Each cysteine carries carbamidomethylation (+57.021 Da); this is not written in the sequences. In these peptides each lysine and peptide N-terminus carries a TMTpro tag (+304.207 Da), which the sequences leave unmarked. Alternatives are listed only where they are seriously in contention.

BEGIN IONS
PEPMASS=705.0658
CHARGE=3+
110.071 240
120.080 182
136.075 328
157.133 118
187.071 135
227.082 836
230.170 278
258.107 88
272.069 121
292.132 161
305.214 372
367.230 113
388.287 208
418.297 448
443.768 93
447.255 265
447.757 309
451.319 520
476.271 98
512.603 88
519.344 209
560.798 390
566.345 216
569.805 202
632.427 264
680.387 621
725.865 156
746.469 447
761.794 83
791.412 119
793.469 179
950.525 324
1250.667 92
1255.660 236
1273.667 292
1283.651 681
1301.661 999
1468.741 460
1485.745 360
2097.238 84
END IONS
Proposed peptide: ITLNM[+15.9949]GLGEAINDK
Conf.: 0.99
Error: +0.5 ppm
Share of listed intensity explained: 32%
Bonds covered: 9 of 13
Fragment assignments: 451.319 = y1, 566.345 = y2, 680.387 = y3, 793.469 = y4, 418.297 = b1, 519.344 = b2, 632.427 = b3, 746.469 = b4, 950.525 = b6, 258.107 = int(GEA), 305.214 = whole tag

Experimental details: Enzyme used for proteolysis: trypsin. Instrument = Orbitrap Exploris 480. Fragments with a clear isotope pattern were recalculated as singly charged ions.